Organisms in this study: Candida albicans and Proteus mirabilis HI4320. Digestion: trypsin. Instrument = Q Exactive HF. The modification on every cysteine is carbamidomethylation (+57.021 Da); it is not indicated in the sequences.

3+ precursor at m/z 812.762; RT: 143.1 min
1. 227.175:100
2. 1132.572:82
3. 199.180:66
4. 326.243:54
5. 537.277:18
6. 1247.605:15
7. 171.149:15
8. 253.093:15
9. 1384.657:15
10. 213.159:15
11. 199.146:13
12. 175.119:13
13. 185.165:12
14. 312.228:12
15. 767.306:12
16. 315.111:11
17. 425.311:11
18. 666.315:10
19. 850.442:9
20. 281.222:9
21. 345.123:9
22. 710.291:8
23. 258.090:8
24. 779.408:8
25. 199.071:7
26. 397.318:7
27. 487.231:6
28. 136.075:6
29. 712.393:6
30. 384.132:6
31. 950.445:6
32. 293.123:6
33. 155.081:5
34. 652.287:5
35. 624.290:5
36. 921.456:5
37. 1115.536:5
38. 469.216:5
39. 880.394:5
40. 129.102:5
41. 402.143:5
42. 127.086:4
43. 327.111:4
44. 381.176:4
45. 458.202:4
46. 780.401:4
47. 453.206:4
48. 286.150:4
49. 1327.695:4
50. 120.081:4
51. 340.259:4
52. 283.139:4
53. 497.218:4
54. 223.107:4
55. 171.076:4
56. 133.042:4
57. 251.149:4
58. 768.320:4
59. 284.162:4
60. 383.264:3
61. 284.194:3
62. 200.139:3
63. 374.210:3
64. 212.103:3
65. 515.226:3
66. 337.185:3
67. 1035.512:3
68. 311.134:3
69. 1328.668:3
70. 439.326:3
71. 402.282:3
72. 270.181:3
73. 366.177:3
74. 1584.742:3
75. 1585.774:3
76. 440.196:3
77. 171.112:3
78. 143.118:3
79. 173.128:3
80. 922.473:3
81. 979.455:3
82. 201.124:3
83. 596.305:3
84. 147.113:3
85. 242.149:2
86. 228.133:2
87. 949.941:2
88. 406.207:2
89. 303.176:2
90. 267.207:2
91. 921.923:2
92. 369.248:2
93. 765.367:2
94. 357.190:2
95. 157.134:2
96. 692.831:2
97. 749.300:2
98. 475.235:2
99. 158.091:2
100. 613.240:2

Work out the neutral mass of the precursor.
2435.264 Da = 3 × (m/z − 1.00728).

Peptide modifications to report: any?
Modifications to report: none.

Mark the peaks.
  175.119 y(1)
  303.176 y(2)
  374.210 y(3)
  537.277 y(4)
  666.315 y(5)
  779.408 y(6)
  850.442 y(7)
  1035.512 y(9)
  1132.572 y(10)
  1247.605 y(11)
  1384.657 y(12)
  692.831 y(12)^2
  949.941 y(17)^2
  227.175 b(2)
  326.243 b(3)
  425.311 b(4)
  158.091 y(1)-NH3
  286.150 y(2)-NH3
  357.190 y(3)-NH3
  1115.536 y(10)-NH3
  199.180 a(2)
  397.318 a(4)
  127.086 internal-GP-CO
  143.118 internal-IG-CO
  155.081 internal-GP
  171.112 internal-IG
  171.149 internal-VV-CO
  173.128 internal-SI-CO
  185.165 internal-LV-CO
  199.146 internal-VV
  201.124 internal-SI
  212.103 internal-PN
  213.159 internal-LV
  251.149 internal-IH
  253.093 internal-HD
  258.090 internal-PC
  270.181 internal-VIG
  283.139 internal-PNA
  312.228 internal-LVV
  315.111 internal-GPC
  327.111 internal-PCS-H2O
  345.123 internal-PCS
  366.177 internal-IHD
  369.248 internal-VVIG
  402.143 internal-GPCS
  453.206 internal-SIHD
  596.305 internal-PNAALE
  710.291 internal-PCSIHD
  133.042 imm C(cam)
  136.075 imm Y

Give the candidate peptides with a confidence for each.
1. LLVVIGPCSIHDPNAALEYAQR - 0.99